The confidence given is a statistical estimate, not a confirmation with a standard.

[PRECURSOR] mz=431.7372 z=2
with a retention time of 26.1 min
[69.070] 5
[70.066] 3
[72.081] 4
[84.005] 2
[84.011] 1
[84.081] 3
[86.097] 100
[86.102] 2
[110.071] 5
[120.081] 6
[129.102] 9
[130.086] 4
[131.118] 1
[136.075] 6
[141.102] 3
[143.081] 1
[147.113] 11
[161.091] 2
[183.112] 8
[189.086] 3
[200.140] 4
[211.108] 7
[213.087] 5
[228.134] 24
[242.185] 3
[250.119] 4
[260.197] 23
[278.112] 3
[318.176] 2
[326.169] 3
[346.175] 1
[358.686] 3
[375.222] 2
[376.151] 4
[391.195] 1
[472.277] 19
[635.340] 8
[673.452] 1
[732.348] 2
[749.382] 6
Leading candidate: INYPDIK
How sure: confident
Runners-up: n/a
Theoretical neutral mass: 861.4596 Da
From protein: Apolipophorin (PSYICH_LOCUS3168, A0A9P0CET2)
Protein positions: 1875-1881
Organism: Psylliodes chrysocephalus
Precursor neutral mass: 861.460 Da
Marked peaks: y1 147.113 | y2 260.197 | y3 375.222 | y4 472.277 | y5 635.340 | y5^2+ 318.176 | y6 749.382 | b2 228.134 | b3 391.195 | y1-H2O 129.102 | y1-NH3 130.086 | y2-H2O 242.185 | b2-NH3 211.108 | a2 200.140 | internal PD 213.087 | internal NY-CO 250.119 | internal NY 278.112 | internal PDI 326.169 | internal YPD 376.151 | Imm-P 70.066 | Imm-K-NH3 84.081 | Imm-L/I 86.097 | Imm-Y 136.075

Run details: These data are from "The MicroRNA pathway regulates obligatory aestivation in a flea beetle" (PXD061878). The sample under study is from Psylliodes chrysocephalus. For digestion, trypsin was used. The spectra come from Q Exactive, and fragmentation was by HCD.